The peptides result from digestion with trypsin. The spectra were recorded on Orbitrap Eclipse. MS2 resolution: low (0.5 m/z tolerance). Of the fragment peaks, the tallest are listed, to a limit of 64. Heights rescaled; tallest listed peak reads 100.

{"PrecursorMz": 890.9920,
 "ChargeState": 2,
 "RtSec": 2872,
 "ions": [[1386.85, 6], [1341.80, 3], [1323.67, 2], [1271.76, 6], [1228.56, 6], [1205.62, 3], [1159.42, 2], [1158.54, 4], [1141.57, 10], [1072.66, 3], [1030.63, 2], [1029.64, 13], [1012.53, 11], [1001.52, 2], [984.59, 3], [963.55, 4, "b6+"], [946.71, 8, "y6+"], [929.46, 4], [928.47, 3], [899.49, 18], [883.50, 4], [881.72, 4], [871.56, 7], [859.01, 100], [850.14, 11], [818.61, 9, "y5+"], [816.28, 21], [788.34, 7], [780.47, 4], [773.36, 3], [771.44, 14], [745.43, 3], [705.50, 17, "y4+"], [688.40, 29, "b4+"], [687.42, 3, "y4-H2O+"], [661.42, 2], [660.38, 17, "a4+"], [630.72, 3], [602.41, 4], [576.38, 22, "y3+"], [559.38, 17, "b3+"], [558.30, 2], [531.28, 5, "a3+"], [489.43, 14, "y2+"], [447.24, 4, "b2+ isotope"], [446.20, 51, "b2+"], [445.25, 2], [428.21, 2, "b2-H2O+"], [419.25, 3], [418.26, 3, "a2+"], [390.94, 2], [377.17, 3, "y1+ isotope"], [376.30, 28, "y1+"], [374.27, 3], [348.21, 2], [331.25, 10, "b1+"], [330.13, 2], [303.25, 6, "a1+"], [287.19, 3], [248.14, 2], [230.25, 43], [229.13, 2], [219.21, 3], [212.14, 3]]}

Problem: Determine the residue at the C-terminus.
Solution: Lysine [K].

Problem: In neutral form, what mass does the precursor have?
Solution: With 1.00728 as the proton mass, (m/z − 1.00728) × 2 = 1779.969 Da.

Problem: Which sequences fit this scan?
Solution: [TMT6plex]-TDLEM[Oxidation]QIESLK[TMT6plex]
Confidence in the match: 0.99

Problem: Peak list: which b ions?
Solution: b1, b2, b3, b4 and b6.